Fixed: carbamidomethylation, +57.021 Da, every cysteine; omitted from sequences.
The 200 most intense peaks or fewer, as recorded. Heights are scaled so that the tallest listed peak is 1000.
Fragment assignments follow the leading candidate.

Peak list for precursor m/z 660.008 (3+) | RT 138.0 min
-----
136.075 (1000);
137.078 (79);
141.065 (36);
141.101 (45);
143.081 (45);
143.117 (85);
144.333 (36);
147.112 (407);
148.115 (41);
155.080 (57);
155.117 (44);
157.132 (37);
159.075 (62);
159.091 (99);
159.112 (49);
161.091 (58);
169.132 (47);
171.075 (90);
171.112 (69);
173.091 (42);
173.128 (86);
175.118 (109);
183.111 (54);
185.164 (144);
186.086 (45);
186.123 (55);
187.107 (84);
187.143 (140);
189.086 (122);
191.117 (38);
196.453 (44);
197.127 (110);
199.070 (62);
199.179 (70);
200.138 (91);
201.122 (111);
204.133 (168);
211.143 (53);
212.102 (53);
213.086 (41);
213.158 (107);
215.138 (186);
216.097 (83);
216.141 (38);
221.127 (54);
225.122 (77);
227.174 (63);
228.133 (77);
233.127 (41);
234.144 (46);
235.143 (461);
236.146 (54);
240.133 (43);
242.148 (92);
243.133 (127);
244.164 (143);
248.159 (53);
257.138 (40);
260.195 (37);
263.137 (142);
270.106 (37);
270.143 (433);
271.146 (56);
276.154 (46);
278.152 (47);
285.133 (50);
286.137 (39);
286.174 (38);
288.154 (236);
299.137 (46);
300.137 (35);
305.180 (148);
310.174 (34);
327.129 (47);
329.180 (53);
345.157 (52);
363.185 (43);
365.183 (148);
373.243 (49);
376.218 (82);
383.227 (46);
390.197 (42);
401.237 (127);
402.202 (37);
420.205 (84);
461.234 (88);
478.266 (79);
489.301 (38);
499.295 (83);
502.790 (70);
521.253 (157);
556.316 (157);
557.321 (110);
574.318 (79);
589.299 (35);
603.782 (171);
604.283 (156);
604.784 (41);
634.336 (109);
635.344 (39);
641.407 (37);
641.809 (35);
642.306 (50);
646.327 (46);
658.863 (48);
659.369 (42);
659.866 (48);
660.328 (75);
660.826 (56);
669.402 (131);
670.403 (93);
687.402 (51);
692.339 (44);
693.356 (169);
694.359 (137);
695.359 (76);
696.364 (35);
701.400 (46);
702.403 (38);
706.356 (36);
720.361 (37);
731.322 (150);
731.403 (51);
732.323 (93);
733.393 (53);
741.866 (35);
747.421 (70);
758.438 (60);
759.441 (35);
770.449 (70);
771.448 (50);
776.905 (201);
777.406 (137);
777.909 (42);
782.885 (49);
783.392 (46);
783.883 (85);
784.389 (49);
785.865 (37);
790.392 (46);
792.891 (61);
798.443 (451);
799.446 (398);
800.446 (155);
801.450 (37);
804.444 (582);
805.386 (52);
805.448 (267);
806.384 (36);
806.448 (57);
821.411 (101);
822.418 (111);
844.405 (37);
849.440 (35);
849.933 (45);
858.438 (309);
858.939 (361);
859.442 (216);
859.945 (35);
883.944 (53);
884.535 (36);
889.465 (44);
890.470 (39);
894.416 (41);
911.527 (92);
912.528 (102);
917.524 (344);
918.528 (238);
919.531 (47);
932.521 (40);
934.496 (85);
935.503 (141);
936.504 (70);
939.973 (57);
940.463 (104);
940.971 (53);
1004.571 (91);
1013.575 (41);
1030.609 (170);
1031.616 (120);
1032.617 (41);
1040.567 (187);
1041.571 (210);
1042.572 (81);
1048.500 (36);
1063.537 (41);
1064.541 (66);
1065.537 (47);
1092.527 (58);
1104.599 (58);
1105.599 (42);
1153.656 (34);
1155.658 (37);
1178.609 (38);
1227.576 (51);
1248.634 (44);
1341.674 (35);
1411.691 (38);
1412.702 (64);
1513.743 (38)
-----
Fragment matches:
y1 +K	147.11
y2 +G	204.13
y3 +T	305.18
y4 +A	376.22
y5 +L	489.30
y13++	733.39
y14++ +S	776.91
y15++ +Y	858.44
y16++ +Y	939.97
b2 +VY	263.14
y2-H2O	186.12
y2-NH3	187.11
y3-NH3	288.15
y11-NH3	1248.63
y15-H2O++	849.44
y15-NH3++	849.93
b10-H2O	1227.58
b13-H2O++	792.89
a2	235.14
internal-LAT	286.17
Imm-Y	136.08
Imm-Y isotope	137.08
y1 isotope	148.12
a2 isotope	236.15
y14++ isotope	777.41
y14++ 2nd isotope	777.91
y15++ isotope	858.94
y15++ 2nd isotope	859.44
y15++ 3rd isotope	859.95
Putative peptide: VYYSSLNFRDIMLATGK 0.99
Mods: none
Monoisotopic mass: 1977.0030 Da
Intensity explained: 25%
Cleavages seen: 9 of 16
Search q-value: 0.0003
From protein: Fatty acid synthase (FASN, A0A671VFH0)
Residues: 1565-1581
Neutral mass: 1977.002 Da
Residues whose order the peaks leave open: S5-M12
Further peaks fit a co-eluting peptide: RTLQGLEIELQSQLSMK (3+), giving y2 278.15, y3 365.18, y4 478.27, b4 499.30, b5 556.32, b6 669.40, y6 693.36, b7 798.44, y7 821.41, b8 911.53, y8 934.50, b9 1040.57, y9 1063.54, b10 1153.66

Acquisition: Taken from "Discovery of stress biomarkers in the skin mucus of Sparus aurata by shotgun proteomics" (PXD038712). Species: Sparus aurata. Recorded for this sample: material: skin mucus; treatment: hypoxia. The digest was prepared with trypsin. Acquisition instrument: Q Exactive.